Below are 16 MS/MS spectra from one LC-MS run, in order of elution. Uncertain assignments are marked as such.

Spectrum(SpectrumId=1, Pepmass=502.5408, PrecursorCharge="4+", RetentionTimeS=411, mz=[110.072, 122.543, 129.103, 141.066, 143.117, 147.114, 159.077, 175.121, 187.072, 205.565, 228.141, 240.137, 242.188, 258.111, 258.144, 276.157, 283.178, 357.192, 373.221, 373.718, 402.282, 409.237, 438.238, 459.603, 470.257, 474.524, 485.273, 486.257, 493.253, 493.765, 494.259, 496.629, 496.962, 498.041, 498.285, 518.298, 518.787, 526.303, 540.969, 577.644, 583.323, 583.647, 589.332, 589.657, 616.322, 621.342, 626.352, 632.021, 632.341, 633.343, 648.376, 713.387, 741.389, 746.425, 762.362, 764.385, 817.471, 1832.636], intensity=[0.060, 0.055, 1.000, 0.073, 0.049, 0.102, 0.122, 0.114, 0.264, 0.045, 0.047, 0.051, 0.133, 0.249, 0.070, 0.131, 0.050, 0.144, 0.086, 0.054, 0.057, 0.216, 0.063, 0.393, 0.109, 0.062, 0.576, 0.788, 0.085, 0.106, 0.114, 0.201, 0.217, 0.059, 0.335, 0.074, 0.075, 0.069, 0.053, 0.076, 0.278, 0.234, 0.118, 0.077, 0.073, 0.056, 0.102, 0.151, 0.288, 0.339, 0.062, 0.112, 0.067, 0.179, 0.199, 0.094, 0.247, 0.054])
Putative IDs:
1) LKQEKQEKPGKPDKPEK	probable
Mods: none
Organism: Acididesulfobacillus acetoxydans
Peaks accounted for:
129.103	y1-H2O
147.114	y1
242.188	b2
258.144	y2-H2O
276.157	y2
357.192	y6++
498.041	prec-H2O++++
498.285	y9++
632.021	y16+++
713.387	y6
746.425	y13-NH3++

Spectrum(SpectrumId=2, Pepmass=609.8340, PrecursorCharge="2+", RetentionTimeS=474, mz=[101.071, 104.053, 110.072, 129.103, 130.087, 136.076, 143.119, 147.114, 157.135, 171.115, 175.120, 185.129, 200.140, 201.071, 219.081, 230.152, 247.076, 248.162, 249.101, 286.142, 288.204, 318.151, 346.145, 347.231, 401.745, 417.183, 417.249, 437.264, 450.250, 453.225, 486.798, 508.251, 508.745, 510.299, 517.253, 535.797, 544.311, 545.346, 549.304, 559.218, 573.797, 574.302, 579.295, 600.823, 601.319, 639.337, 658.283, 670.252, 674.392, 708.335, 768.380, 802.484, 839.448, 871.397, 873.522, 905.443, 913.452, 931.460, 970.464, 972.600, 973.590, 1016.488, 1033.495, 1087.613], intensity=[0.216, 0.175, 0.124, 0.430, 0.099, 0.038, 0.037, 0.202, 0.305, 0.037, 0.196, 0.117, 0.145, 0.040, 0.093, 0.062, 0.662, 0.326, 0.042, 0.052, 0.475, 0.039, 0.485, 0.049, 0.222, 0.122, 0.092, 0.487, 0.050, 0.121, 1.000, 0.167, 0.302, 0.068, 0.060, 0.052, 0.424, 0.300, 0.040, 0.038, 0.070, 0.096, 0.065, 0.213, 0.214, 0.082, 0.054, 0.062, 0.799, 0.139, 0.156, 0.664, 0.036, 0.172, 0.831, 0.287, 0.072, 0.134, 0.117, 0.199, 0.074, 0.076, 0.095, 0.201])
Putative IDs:
1) MDVAKEKELR	confident
Mods: none
Organism: Acididesulfobacillus acetoxydans
Peaks accounted for:
104.053	Imm-M
143.119	int VA-CO
171.115	int VA
175.120	y1
200.140	int AK
219.081	a2
247.076	b2
286.142	int DVA
288.204	y2
318.151	a3
346.145	b3
401.745	y6++
417.183	b4
417.249	y3
437.264	y7++
486.798	y8++
535.797	y9-NH3++
544.311	y9++
545.346	y4
600.823	prec-H2O++
601.319	prec-NH3++
674.392	y5
802.484	y6
873.522	y7
913.452	b8-H2O
931.460	b8
1087.613	y9
Further peaks fit a co-eluting peptide: ALQHEEYVTK (2+, m/z 609.31): y1 147.114, b2 185.129, y2 248.162, y3 347.231, b4 450.250, y4 510.299, b5 579.295, y5 639.337, b6 708.335, y6 768.380, b7 871.397, y7 905.443, b8 970.464, y8 1033.495

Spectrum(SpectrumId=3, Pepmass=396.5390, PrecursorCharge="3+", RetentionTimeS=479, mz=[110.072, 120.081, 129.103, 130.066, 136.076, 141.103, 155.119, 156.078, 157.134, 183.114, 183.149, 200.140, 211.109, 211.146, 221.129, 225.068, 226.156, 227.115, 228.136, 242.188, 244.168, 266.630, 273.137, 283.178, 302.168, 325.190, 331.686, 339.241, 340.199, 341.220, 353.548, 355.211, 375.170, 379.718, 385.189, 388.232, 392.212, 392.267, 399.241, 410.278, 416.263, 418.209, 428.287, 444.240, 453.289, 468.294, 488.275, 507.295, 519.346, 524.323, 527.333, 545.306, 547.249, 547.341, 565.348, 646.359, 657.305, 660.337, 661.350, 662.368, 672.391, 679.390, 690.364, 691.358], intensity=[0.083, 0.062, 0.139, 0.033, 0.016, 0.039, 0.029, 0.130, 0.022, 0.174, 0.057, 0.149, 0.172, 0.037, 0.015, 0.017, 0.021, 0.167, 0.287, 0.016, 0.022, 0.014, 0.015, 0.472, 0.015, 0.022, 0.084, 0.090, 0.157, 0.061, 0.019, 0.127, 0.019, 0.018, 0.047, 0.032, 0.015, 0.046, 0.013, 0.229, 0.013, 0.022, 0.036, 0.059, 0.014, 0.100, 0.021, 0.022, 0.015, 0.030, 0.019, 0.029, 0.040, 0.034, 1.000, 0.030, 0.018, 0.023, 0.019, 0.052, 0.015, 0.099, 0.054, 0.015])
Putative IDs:
1) NWSQYHKPK	probable
Mods: none
Organism: Acididesulfobacillus acetoxydans
Peaks accounted for:
110.072	Imm-H
129.103	y1-H2O
136.076	Imm-Y
226.156	y2-H2O
244.168	y2
273.137	a2
392.212	y6-NH3++
444.240	y7++
672.391	y5
Further peaks fit a co-eluting peptide: INPLKAH (2+, m/z 396.74): y1 156.078, y2 227.115, b2 228.136, b3 325.190, y3 355.211, y4 468.294, y5 565.348, y6 679.390

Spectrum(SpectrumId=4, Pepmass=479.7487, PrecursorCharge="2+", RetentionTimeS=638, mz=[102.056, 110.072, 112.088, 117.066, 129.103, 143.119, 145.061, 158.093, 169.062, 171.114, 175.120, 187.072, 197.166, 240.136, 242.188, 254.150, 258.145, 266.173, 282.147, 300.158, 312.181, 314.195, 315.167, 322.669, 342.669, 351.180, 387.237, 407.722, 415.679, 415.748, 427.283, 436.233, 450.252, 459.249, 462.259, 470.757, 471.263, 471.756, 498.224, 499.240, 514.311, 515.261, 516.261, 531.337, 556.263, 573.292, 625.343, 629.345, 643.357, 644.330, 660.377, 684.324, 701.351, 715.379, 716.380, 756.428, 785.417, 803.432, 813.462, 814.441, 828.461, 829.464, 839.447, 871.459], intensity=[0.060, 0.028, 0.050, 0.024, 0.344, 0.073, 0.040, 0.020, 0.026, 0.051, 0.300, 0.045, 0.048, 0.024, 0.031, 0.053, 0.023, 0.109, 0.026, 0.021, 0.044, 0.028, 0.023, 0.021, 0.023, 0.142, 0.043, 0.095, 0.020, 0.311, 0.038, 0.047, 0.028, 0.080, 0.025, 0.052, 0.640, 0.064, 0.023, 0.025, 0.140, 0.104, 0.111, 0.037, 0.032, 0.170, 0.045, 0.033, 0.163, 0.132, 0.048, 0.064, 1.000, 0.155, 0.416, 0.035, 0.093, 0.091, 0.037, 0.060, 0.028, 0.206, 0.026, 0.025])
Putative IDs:
1) SGIGANFHR	confident
Mods: none
Organism: Acididesulfobacillus acetoxydans
Peaks accounted for:
110.072	Imm-H
112.088	Imm-R-NH3
117.066	a2
145.061	b2
158.093	y1-NH3
175.120	y1
240.136	b3-H2O
258.145	b3
312.181	y2
315.167	b4
322.669	y5++
342.669	y6-NH3++
351.180	y6++
407.722	y7++
436.233	y8++
459.249	y3
556.263	y4-NH3
573.292	y4
644.330	y5
684.324	y6-NH3
701.351	y6
814.441	y7
871.459	y8

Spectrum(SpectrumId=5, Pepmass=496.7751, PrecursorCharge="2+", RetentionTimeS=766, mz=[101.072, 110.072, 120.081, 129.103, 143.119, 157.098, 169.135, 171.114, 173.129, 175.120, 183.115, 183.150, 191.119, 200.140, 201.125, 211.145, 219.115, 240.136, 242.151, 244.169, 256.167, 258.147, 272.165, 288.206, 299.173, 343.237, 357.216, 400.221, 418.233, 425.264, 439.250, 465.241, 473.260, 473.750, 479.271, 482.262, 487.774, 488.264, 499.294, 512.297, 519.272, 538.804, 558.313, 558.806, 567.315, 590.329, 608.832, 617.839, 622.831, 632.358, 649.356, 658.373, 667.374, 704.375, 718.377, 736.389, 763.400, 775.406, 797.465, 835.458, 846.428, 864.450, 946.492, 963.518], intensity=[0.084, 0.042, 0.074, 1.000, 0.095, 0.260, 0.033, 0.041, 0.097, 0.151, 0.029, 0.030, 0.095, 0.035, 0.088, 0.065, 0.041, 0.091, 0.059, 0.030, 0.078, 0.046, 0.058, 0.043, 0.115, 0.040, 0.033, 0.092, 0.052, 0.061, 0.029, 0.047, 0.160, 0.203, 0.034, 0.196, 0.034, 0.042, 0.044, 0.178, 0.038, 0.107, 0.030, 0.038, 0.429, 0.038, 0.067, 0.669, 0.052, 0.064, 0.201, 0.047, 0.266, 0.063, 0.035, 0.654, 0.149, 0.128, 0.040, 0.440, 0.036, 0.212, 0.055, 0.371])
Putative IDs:
1) KTMINMVR	probable
Mods: none
Organism: Acididesulfobacillus acetoxydans
Peaks accounted for:
175.120	y1
487.774	prec-H2O++
488.264	prec-NH3++
519.272	y4
632.358	y5
763.400	y6
864.450	y7
Further peaks fit a co-eluting peptide: GVVTGIQVSHSHIR (3+, m/z 497.28): b2 157.098, b3 256.167, y2 288.206, b4 357.216, y3 425.264, y4 512.297, y5 649.356, y6 736.389, y7 835.458, y8 963.518

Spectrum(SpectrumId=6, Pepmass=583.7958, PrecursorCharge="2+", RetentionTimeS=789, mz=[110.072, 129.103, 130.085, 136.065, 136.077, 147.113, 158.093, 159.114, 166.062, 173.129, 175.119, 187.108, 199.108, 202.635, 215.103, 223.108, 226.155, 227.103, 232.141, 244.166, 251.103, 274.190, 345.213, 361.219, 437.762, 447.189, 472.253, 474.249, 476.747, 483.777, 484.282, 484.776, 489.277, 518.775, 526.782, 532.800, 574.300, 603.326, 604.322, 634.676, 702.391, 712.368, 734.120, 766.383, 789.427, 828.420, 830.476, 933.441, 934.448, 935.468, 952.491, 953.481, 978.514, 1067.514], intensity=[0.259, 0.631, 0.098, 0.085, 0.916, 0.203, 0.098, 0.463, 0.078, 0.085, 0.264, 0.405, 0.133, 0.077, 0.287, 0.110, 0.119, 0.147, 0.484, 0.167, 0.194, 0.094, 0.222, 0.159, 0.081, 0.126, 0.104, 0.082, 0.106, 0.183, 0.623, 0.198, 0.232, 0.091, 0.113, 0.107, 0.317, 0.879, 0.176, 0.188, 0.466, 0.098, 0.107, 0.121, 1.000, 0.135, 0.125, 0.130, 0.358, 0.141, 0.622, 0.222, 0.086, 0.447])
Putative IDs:
1) VDYSVNQSVR	confident
Mods: none
Organism: Acididesulfobacillus acetoxydans
Peaks accounted for:
136.077	Imm-Y
158.093	y1-NH3
175.119	y1
187.108	a2
215.103	b2
223.108	int YS-CO
251.103	int YS
274.190	y2
361.219	y3
447.189	b4-H2O
472.253	y4-NH3
476.747	y8++
489.277	y4
603.326	y5
702.391	y6
789.427	y7
935.468	y8-NH3
952.491	y8
1067.514	y9

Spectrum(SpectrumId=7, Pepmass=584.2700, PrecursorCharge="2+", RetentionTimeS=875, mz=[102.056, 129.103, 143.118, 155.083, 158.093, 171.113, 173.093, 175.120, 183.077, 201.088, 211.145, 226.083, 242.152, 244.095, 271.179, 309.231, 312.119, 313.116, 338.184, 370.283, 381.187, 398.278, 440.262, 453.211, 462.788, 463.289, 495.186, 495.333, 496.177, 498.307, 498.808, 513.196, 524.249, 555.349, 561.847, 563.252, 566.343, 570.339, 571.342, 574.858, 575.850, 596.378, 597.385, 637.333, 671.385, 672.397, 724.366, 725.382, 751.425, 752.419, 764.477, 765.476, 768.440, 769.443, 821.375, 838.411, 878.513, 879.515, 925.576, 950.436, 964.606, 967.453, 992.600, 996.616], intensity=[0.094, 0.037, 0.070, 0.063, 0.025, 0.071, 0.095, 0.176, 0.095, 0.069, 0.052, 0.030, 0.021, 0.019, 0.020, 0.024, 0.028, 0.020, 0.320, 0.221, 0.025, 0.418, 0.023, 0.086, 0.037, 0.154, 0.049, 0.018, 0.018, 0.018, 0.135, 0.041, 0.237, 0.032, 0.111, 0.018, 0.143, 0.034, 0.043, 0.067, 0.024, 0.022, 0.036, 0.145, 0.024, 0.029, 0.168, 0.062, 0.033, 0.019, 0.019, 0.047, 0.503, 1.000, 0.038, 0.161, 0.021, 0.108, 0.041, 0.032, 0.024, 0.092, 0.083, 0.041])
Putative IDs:
1) EAENSLADYR	confident
Mods: none
Organism: Acididesulfobacillus acetoxydans
Peaks accounted for:
102.056	a1
158.093	y1-NH3
173.093	a2
175.120	y1
183.077	b2-H2O
201.088	b2
312.119	b3-H2O
338.184	y2
453.211	y3
513.196	b5-H2O
524.249	y4
637.333	y5
724.366	y6
821.375	y7-NH3
838.411	y7
967.453	y8

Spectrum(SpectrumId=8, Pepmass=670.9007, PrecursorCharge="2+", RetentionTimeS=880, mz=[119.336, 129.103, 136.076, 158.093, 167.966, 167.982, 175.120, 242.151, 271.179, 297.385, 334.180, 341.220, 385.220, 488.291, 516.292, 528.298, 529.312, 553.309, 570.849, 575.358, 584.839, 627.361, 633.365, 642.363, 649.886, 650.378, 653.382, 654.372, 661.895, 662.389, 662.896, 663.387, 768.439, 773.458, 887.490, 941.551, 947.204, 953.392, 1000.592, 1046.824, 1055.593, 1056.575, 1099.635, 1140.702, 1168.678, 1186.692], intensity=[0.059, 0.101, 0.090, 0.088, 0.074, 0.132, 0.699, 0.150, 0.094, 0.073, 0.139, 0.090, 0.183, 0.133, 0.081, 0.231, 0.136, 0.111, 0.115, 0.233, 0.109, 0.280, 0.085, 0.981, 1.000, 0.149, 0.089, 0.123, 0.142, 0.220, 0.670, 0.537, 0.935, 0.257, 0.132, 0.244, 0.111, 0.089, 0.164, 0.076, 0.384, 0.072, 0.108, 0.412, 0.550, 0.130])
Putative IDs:
1) QLVLTEKPSVAR	probable
Mods: none
Organism: Acididesulfobacillus acetoxydans
Peaks accounted for:
158.093	y1-NH3
175.120	y1
242.151	b2
341.220	b3
529.312	y5
661.895	prec-H2O++
662.389	prec-NH3++
768.439	y7-H2O
1000.592	y9

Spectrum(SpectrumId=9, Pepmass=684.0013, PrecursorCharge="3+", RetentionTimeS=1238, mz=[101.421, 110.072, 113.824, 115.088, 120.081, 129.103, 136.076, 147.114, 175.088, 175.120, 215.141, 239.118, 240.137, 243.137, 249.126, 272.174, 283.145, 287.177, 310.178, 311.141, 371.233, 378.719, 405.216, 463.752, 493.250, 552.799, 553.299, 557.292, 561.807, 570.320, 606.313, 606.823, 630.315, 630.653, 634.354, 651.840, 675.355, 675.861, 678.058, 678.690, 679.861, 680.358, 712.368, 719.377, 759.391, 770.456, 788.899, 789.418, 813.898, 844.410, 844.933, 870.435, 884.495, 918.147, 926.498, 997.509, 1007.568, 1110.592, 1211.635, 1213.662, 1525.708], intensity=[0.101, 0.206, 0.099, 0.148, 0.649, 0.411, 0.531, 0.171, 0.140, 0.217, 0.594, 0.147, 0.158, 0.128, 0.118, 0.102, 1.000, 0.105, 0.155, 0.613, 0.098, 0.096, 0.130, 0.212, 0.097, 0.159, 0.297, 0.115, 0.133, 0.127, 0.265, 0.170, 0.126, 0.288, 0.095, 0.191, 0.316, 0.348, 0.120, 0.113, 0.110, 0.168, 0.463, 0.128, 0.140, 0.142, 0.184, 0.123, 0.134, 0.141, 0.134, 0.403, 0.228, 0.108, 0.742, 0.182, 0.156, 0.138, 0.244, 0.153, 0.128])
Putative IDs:
1) FYLEDGNPSTPGADKDKPV	probable
Mods: none
Organism: Acididesulfobacillus acetoxydans
Peaks accounted for:
120.081	Imm-F
136.076	Imm-Y
215.141	y2
283.145	a2
311.141	b2
463.752	y9++
606.313	y12++
813.898	y16++
870.435	y17++
926.498	y9
1211.635	y12

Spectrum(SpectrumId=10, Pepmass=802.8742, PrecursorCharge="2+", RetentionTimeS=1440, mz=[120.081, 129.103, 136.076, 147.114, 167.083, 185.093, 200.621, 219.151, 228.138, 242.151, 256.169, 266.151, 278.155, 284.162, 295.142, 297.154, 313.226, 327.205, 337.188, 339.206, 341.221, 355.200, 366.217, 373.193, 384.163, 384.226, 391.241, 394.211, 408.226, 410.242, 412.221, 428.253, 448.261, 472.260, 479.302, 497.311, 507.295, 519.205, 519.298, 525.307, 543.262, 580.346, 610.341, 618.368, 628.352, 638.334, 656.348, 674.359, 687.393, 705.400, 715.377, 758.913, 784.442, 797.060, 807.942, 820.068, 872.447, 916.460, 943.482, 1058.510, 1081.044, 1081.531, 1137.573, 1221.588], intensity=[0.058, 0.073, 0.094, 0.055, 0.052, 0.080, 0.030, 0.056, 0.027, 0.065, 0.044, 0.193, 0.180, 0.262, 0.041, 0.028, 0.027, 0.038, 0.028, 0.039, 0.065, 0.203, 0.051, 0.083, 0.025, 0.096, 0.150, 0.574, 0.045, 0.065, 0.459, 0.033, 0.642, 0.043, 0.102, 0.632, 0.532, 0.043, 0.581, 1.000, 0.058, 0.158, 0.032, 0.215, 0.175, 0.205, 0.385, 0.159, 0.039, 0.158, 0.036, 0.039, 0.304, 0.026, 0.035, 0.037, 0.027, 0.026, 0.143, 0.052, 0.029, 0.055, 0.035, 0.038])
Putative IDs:
1) YGYYDPETVENVR	probable
Mods: none
Organism: Acididesulfobacillus acetoxydans
Peaks accounted for:
136.076	Imm-Y
384.163	b3
943.482	y8
1058.510	y9
1221.588	y10

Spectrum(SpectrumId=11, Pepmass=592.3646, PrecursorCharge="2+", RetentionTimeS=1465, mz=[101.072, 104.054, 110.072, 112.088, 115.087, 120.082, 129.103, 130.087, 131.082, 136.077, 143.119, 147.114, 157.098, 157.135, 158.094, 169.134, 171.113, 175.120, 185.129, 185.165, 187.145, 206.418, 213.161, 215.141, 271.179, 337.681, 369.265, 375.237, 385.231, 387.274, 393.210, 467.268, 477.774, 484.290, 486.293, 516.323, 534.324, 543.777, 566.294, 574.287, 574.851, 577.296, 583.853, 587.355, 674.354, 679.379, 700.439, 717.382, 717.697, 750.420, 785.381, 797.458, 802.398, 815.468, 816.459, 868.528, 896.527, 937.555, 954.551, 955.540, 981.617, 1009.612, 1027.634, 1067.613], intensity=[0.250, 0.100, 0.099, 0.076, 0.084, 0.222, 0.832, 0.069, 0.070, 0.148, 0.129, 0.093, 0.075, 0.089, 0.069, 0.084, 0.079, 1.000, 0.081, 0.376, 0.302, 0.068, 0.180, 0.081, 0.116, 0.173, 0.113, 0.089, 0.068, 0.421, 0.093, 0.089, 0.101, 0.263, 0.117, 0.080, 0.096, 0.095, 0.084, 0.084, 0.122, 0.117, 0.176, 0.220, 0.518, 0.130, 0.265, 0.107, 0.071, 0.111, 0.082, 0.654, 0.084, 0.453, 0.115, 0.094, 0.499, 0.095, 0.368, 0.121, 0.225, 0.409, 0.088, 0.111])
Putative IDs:
1) VLRDLAEVIR	confident
Mods: none
Organism: Acididesulfobacillus acetoxydans
Peaks accounted for:
112.088	Imm-R-NH3
157.135	int LA-CO
158.094	y1-NH3
175.120	y1
185.129	int LA
185.165	a2
213.161	b2
271.179	y2-NH3
369.265	b3
387.274	y3
467.268	b4-NH3
477.774	y8-NH3++
484.290	b4
486.293	y8++
516.323	y4
583.853	prec-NH3++
587.355	y5
700.439	y6
797.458	b7
815.468	y7
868.528	a8
896.527	b8
954.551	y8-NH3
981.617	a9
1009.612	b9

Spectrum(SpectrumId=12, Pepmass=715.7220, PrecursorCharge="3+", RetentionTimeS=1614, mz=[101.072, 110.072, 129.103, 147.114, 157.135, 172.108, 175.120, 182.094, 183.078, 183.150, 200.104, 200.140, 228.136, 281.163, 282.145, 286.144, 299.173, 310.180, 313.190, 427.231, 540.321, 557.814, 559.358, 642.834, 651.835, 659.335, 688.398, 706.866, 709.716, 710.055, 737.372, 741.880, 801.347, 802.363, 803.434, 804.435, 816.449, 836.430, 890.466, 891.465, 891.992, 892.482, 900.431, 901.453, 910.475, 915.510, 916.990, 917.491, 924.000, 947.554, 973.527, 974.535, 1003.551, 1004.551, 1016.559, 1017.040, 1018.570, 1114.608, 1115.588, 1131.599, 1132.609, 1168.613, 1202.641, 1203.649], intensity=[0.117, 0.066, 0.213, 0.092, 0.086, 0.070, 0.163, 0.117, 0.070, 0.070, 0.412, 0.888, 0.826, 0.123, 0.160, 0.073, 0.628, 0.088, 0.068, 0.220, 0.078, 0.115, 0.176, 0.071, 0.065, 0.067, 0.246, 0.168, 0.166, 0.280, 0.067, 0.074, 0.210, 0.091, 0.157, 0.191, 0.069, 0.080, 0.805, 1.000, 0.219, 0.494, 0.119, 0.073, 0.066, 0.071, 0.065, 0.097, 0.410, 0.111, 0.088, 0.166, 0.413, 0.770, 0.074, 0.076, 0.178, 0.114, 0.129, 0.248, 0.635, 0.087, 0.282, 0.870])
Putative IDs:
1) QAVPLLRADAPLVGTGM[+15.9949]EYK	probable
Mods: oxidation on M17
Organism: Acididesulfobacillus acetoxydans
Peaks accounted for:
101.072	a1
129.103	y1-H2O
147.114	y1
172.108	a2
182.094	b2-H2O
183.078	b2-NH3
200.104	b2
281.163	b3-H2O
282.145	b3-NH3
299.173	b3
310.180	y2
557.814	b11-H2O++
709.716	prec-H2O+++
710.055	prec-NH3+++
801.347	y7
900.431	y8
924.000	y17++
947.554	b9-NH3
973.527	y18++
1018.570	b10-NH3
Further peaks fit a co-eluting peptide: NLAQISDEGTLLR (2+, m/z 715.39): y1 175.120, b2 228.136, b4 427.231, b5 540.321, y5 559.358, y7 803.434, y8 890.466, y9 1003.551, y11 1202.641

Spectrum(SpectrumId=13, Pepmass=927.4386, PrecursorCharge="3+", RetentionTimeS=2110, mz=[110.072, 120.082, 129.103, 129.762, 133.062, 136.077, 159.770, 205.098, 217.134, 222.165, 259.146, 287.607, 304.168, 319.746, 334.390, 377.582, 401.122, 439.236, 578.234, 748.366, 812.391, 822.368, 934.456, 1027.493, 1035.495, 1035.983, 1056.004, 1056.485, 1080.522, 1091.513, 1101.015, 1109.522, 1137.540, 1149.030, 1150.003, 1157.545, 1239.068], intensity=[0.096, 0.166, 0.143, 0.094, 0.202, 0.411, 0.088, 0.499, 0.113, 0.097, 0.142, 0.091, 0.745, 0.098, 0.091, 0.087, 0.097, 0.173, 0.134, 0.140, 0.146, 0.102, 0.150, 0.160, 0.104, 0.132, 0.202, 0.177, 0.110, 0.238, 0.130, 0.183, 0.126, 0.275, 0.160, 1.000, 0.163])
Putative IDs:
1) FGVYPFGAEMVDRSNYKQIMGADAN	possible
Peaks accounted for:
120.082	Imm-F
133.062	y1
136.077	Imm-Y
205.098	b2
304.168	b3
578.234	y6
1035.495	y19++
1149.030	y21-NH3++
1157.545	y21++
1239.068	y22++

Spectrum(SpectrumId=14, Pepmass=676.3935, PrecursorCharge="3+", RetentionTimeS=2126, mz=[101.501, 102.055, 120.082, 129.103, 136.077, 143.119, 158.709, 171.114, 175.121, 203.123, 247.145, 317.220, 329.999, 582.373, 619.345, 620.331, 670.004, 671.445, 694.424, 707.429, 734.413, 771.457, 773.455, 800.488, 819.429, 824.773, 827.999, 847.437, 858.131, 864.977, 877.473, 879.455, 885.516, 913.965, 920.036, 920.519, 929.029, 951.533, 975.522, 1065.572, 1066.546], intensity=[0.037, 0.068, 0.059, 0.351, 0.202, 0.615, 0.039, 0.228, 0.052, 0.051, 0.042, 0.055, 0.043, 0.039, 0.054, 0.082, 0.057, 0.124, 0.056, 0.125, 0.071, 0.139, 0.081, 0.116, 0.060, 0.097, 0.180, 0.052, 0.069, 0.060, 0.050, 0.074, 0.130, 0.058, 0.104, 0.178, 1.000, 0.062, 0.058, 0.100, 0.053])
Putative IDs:
1) AVSDLQENLRLLTEKLGK	probable
Mods: none
Organism: Acididesulfobacillus acetoxydans
Peaks accounted for:
102.055	Imm-E
129.103	y1-H2O
143.119	a2
171.114	b2
317.220	y3
707.429	y12++
771.457	y13++
827.999	y14++
885.516	y15++
920.519	y16-NH3++
929.029	y16++
Further peaks fit a co-eluting peptide: KPLLGNAAEGNYEAVVALAK (3+, m/z 676.72): y7 671.445, b7 694.424, y8 800.488, b10 951.533, b11 1065.572

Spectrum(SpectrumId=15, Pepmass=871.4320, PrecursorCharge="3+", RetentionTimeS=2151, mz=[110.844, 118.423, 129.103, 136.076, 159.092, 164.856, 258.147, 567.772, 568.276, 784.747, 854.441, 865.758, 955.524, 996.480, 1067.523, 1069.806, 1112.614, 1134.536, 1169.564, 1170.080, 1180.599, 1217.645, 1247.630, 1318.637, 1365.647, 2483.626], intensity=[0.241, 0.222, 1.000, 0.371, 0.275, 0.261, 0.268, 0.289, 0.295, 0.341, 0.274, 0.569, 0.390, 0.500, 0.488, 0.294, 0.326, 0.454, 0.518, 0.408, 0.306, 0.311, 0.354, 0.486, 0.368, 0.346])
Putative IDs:
1) GPVYMRTEEAIANLAKQYEGDEK	possible
Peaks accounted for:
129.103	y1-H2O
136.076	Imm-Y
258.147	y2-H2O
567.772	b10++
568.276	b10++ iso1
865.758	prec-NH3+++
996.480	y8
1067.523	y9
1134.536	b10
1180.599	y10
1247.630	b11
1318.637	b12
1365.647	y12

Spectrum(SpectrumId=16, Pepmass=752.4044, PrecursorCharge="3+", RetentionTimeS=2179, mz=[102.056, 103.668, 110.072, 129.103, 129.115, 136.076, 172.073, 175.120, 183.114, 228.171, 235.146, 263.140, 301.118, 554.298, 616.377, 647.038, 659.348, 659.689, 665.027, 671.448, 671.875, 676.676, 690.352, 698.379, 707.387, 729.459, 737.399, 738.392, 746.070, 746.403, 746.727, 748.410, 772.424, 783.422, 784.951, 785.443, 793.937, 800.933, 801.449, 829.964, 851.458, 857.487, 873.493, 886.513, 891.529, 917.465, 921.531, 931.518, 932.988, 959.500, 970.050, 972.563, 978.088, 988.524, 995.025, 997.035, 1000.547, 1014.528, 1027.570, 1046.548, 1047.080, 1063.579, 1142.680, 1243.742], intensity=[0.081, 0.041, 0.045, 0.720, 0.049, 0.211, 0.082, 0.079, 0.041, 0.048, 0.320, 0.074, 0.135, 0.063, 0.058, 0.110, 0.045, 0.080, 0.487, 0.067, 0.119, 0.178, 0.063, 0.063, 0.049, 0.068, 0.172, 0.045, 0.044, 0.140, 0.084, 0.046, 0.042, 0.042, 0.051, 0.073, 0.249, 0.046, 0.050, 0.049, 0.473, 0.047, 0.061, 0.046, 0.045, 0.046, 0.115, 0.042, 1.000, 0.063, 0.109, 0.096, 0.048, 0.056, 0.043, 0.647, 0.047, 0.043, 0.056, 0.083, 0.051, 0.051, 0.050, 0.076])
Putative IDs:
1) YVKYDLMGVARDDLVASIAR	confident
Mods: none
Organism: Acididesulfobacillus acetoxydans
Peaks accounted for:
129.115	Imm-R
136.076	Imm-Y
175.120	y1
228.171	int VK
235.146	a2
263.140	b2
554.298	b4
616.377	y6
665.027	y18+++
671.875	y13++
729.459	y7
737.399	y14++
746.403	prec-H2O+++
746.727	prec-NH3+++
793.937	y15++
851.458	y16++
932.988	y17++
959.500	y9
988.524	y18-NH3++
997.035	y18++
1046.548	y19++

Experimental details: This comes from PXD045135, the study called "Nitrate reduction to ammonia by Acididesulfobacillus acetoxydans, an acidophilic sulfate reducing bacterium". Sample origin: Acididesulfobacillus acetoxydans. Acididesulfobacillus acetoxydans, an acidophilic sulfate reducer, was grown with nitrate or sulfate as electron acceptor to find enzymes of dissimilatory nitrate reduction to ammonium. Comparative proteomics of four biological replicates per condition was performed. Proteolysis was carried out with trypsin. MS2 spectra: HCD, acquired on Orbitrap Exploris 480.